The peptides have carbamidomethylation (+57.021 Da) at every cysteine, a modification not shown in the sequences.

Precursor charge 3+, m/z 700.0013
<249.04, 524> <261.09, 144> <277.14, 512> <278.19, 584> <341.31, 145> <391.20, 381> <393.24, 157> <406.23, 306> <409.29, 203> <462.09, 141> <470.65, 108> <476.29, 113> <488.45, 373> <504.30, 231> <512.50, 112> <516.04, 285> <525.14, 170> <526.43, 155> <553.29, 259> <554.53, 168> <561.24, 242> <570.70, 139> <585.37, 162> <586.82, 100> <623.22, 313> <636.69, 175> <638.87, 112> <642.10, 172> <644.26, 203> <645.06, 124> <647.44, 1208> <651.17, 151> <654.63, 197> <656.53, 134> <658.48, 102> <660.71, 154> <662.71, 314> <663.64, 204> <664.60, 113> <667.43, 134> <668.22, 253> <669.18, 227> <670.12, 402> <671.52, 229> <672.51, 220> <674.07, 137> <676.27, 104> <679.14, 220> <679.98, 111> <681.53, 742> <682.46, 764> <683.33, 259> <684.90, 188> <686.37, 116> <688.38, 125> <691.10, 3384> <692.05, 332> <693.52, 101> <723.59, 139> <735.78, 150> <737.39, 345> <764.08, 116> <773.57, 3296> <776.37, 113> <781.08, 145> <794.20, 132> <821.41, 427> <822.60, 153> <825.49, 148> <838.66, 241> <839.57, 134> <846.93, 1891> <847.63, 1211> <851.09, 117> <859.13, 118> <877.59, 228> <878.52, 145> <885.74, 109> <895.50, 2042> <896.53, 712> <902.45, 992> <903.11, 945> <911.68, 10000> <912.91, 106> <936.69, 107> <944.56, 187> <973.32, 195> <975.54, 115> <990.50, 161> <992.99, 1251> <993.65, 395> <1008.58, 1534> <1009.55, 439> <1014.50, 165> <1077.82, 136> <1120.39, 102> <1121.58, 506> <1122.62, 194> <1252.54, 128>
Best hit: M(ox)EEVP(ox)VQIPIM(ox)KS(ph)PLDK(ox)
Chance of being right: 50%
Alternative assignments: M(ox)EEVP(ox)VQIP(ox)IMKS(ph)PLDK(ox) - 25%; M(ox)EEVP(ox)VQIPIMKS(ph)P(ox)LDK(ox) - 15%
Source protein: Dachshund homolog 2 (DACH2, Q96NX9); Protein positions: 413-429
What each peak is (top candidate): 249.04 -> a2; 277.14 -> b2; 278.19 -> y2; 391.20 -> y3; 406.23 -> b3; 488.45 -> y4; 691.10 -> y11²⁺; 846.93 -> y14²⁺; 911.68 -> y15²⁺

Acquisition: The analysed material came from Homo sapiens. Conditions of this sample: strain: BT474; material: isolated integrin-associated adhesion complexes. Acquired on LTQ FT. MS2 resolution: low (0.5 m/z tolerance).